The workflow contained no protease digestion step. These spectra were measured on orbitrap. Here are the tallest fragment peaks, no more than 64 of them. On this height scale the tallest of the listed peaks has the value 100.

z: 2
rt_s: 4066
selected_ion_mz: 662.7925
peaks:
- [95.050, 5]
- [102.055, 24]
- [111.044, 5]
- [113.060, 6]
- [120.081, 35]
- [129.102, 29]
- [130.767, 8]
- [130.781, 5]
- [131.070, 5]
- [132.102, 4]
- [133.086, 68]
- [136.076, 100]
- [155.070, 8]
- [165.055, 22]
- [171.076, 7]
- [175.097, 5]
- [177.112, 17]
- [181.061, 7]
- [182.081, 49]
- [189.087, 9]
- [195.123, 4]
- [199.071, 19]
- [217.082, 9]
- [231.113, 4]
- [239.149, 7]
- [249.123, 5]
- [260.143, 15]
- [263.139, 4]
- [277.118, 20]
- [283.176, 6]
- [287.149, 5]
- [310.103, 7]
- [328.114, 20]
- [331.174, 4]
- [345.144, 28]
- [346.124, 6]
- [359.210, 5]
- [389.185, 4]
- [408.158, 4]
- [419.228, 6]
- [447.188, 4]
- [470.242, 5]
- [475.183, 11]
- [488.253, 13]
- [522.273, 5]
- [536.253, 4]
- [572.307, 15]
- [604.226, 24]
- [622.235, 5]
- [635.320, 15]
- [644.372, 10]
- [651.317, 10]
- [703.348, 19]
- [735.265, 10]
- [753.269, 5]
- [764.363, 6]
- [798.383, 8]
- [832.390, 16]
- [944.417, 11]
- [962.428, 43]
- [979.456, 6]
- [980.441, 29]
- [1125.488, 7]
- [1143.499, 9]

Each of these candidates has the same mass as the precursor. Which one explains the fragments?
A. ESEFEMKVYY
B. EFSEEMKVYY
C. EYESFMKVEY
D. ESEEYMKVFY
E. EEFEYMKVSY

(A)
b and y ion matches: 12 for A, 10 for B, 2 for C, 5 for D and 2 for E.

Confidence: 99%
Peak identities: 102.055 -> a(1) | 120.081 -> imm(F) | 136.076 -> imm(Y) | 182.081 -> y(1) | 189.087 -> a(2) | 199.071 -> b(2)-18 | 217.082 -> b(2) | 249.123 -> internal EF-28 | 260.143 -> internal MK | 263.139 -> internal VY | 277.118 -> internal EF | 328.114 -> b(3)-18 | 345.144 -> y(2) | 346.124 -> b(3) | 359.210 -> internal MKV | 389.185 -> internal EMK | 408.158 -> internal FEM | 475.183 -> b(4)-18 | 488.253 -> internal EMKV | 522.273 -> internal MKVY | 536.253 -> internal FEMK | 572.307 -> y(4) | 604.226 -> b(5)-18 | 622.235 -> b(5) | 703.348 -> y(5) | 735.265 -> b(6)-18 | 753.269 -> b(6) | 832.390 -> y(6) | 962.428 -> b(8)-18 | 979.456 -> y(7) | 980.441 -> b(8) | 1125.488 -> b(9)-18 | 1143.499 -> b(9)